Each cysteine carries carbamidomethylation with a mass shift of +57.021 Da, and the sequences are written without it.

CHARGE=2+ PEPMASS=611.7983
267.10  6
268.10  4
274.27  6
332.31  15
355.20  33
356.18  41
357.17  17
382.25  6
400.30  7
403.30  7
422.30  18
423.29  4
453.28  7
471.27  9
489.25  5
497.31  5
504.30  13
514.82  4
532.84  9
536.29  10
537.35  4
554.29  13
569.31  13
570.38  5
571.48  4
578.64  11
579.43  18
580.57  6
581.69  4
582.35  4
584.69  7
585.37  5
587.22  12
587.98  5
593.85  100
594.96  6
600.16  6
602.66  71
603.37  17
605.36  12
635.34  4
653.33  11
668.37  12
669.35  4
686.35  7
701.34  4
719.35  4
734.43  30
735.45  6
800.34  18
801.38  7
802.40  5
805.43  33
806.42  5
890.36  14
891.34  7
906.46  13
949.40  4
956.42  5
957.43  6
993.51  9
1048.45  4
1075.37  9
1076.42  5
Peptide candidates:
* GTASTAETTEVR - secure
Modified residues: none; Chemical formula: C48H83N15O22; Error: -1.4 ppm; Bond coverage: 10 of 11; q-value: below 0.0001; Measured neutral mass: 1221.582 Da
Matched peaks: 274.27 (y2), 400.30 (b5-H2O), 403.30 (y3), 471.27 (b6-H2O), 489.25 (b6), 497.31 (y9++), 504.30 (y4), 532.84 (y10++), 602.66 (precursor-H2O++), 605.36 (y5), 701.34 (b8-H2O), 719.35 (b8), 734.43 (y6), 735.45 (y6 iso1), 805.43 (y7), 806.42 (y7 iso1), 906.46 (y8), 949.40 (b10), 993.51 (y9), 1048.45 (b11)

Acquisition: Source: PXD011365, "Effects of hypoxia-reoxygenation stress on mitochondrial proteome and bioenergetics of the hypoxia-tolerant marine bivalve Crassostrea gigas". Organism: Magallana gigas. Experimental condition: material: gill mitochondria; extract: phosphoprotein-enriched mitochondrial proteins. enzyme=trypsin. Dissociation method: CID. Fragment m/z values are accurate only to about 0.5.